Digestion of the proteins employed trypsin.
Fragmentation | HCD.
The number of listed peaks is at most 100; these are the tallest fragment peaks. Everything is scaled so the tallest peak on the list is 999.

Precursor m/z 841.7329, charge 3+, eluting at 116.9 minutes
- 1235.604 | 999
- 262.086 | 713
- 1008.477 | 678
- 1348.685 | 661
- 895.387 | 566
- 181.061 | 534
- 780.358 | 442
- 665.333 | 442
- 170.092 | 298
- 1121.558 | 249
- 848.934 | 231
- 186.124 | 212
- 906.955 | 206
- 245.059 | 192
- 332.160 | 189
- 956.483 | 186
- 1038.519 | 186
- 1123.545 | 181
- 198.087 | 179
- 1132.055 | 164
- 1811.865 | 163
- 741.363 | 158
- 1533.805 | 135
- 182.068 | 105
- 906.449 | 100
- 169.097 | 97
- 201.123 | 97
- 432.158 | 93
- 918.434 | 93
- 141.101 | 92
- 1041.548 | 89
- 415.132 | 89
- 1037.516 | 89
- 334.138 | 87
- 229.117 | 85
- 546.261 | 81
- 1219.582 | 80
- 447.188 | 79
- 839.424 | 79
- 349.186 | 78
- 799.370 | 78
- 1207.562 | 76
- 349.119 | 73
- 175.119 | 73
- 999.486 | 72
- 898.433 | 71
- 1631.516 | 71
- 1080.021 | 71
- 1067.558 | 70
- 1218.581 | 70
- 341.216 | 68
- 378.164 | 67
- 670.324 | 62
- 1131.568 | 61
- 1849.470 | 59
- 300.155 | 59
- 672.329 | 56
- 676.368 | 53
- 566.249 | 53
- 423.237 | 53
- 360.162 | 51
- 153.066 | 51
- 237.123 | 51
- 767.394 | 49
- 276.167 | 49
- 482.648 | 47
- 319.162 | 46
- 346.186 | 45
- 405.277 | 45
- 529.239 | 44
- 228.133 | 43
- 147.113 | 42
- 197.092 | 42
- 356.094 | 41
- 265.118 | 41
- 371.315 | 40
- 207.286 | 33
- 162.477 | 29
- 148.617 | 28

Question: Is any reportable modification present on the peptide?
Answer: Yes - oxidation on M2 and carbamidomethylation on K9.

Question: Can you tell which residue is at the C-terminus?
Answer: R, arginine.

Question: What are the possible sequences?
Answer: NM[Oxidation]STYVDYK[Carbamidomethyl]INLLDDNQFTR (prob. 90%)

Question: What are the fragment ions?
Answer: y1 at 175.12; b2-CH4SO at 198.09; internal LD-CO at 201.12; internal IN at 228.13; internal LD at 229.12; internal TY-CO at 237.12; b2-NH3 at 245.06; b2 at 262.09; internal TY at 265.12; y2 at 276.17; internal INL at 341.22; b3 at 349.12; internal YK[Carbamidomethyl] at 349.19; internal YVD at 378.16; y3 at 423.24; b4-H2O at 432.16; y5 at 665.33; y12++ at 767.39; y6 at 780.36; y13++ at 848.93; y7 at 895.39; y14++ at 906.45; y14++ M+1 at 906.96; y8 at 1008.48; y16++ at 1037.52; y9 at 1121.56; y18++ at 1131.57; y10-NH3 at 1218.58; y10-NH3 M+1 at 1219.58; y10 at 1235.60; y11 at 1348.69; y12 at 1533.81; y14 at 1811.87

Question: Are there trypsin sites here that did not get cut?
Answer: Zero.

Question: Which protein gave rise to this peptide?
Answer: Outer membrane porin C (ompC, Q8XE41, Escherichia coli), residues 330 to 349.

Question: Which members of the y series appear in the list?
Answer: y1, y2, y3, y5, y6, y7, y8, y9, y10, y11, y12, y13, y14, y16 and y18.